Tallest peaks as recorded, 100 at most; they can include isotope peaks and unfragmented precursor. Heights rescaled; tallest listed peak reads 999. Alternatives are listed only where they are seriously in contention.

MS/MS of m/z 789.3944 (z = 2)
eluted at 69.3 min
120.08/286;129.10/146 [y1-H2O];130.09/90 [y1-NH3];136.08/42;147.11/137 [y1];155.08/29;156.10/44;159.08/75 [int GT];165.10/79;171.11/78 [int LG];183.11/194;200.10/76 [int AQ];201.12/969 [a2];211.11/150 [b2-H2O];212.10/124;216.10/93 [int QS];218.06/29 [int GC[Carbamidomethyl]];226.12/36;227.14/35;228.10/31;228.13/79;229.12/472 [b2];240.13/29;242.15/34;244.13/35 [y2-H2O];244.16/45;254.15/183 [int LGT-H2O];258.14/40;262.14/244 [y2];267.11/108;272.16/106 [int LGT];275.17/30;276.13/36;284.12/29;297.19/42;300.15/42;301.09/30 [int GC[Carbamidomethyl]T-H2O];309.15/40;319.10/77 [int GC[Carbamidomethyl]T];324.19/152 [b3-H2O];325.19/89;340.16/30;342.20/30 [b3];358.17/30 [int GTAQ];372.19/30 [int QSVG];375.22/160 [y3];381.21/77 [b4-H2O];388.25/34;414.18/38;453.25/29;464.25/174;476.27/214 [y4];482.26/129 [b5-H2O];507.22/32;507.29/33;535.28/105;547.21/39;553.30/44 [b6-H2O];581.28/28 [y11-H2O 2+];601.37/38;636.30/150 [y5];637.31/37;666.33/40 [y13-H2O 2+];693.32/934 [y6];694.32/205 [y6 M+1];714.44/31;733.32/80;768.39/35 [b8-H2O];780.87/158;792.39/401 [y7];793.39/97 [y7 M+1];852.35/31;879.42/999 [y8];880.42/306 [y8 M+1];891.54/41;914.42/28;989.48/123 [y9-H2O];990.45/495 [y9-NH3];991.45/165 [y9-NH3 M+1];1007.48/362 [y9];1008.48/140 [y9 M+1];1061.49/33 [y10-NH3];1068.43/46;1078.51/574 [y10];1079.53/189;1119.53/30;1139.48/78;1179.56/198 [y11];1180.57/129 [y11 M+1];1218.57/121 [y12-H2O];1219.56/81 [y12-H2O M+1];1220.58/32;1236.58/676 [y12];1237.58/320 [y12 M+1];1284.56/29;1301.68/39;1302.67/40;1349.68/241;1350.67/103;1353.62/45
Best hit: EVLGTAQSVGC[Carbamidomethyl]TIDK
How sure: 99%
Mods: carbamidomethylation on C11; Molecular formula: C65H112N18O25S; Precursor mass error: -1.5 ppm; Intensity explained: 76%; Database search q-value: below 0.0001; Organism: Mytilus edulis; Measured neutral mass: 1576.774 Da

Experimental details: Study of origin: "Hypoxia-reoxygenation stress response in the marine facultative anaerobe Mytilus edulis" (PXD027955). The biological source of the sample is Mytilus edulis. Conditions of this sample: material: digestive gland mitochondria; extract: phosphoprotein enrichment; treatment: hypoxia-reoxygenation (10 min anoxia, 15 min reoxygenation). Digestion enzyme: trypsin. Mass spectrometer: Q Exactive.